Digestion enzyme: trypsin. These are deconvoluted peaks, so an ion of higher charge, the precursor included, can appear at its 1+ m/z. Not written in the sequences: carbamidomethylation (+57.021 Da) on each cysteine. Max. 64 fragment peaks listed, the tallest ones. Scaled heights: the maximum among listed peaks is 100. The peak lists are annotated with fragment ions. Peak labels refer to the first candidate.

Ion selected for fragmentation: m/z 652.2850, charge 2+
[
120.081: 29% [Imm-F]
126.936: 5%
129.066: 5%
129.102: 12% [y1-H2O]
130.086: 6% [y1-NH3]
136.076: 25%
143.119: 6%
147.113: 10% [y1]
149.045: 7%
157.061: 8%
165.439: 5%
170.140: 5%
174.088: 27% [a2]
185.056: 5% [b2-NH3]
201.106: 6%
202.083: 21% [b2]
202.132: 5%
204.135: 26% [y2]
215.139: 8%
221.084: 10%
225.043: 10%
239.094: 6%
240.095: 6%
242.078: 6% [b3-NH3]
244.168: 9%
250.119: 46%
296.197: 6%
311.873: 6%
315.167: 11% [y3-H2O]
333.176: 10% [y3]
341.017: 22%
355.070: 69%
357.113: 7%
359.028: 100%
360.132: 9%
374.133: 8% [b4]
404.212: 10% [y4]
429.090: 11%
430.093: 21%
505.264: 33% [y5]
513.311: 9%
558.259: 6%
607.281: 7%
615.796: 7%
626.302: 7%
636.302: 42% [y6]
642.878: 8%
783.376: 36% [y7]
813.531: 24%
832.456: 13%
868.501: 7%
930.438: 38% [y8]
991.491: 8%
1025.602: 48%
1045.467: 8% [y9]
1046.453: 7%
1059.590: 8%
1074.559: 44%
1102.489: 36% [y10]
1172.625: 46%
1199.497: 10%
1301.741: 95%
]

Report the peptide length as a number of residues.
Length: 12 residues.

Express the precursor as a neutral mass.
From (m/z − 1.00728) × 2 we get 1302.555 Da.

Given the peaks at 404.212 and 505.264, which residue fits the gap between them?
The distance between the peaks is 101.052, which fits the residue mass of threonine (T), 101.048.

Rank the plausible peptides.
NSGDFFMTAEGK 0.99